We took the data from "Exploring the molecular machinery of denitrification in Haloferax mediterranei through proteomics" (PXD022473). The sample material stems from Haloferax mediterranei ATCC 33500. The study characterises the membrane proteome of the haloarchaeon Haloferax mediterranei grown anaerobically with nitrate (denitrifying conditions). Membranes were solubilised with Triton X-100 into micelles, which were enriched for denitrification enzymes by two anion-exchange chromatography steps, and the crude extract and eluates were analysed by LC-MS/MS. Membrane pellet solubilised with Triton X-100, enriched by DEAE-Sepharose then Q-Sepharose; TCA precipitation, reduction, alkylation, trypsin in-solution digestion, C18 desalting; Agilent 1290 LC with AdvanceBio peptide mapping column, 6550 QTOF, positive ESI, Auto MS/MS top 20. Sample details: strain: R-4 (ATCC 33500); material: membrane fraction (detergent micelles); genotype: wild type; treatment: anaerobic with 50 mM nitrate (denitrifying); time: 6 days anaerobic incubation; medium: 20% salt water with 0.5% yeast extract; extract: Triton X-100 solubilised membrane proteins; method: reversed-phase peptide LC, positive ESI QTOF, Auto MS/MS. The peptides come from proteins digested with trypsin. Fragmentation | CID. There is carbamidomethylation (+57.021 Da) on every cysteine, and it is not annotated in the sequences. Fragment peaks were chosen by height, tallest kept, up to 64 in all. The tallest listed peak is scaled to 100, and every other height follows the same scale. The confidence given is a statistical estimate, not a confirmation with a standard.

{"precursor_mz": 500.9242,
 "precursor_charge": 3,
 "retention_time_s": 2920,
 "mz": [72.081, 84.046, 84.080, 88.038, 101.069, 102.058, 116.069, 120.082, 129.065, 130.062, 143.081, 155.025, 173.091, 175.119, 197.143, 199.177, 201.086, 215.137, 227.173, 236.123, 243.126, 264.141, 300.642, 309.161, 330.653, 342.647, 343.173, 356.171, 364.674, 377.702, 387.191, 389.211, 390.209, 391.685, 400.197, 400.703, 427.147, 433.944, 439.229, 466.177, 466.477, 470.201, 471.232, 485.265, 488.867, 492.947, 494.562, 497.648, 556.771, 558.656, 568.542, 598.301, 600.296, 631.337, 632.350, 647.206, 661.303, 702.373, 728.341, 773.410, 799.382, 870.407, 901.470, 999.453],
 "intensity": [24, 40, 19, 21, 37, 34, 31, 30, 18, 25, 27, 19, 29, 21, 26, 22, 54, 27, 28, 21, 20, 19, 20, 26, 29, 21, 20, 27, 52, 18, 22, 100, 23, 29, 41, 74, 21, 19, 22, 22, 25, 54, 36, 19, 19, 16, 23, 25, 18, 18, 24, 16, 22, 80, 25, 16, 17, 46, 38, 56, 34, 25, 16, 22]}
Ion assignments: {"y1": 175.119, "y3": 389.211, "y5": 631.337, "y6": 702.373, "y7": 773.410, "y8": 901.470, "b3++": 236.123, "b4": 600.296, "b4++": 300.642, "b5": 728.341, "b5++": 364.674, "b6": 799.382, "b6++": 400.197, "b7": 870.407, "b8": 999.453, "b9++": 556.771, "y4-NH3": 485.265, "y6-NH3++": 343.173, "b5-NH3++": 356.171, "b6-NH3++": 391.685, "immonium V": 72.081, "immonium D": 88.038, "immonium Q": 101.069}
Peptide: RQWEQAAELVDR [high]
Error: +1.8 ppm; Matched intensity: 42%; Cleavages seen: 8 of 11; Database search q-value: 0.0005; Species: Haloferax mediterranei; Neutral mass: 1499.751 Da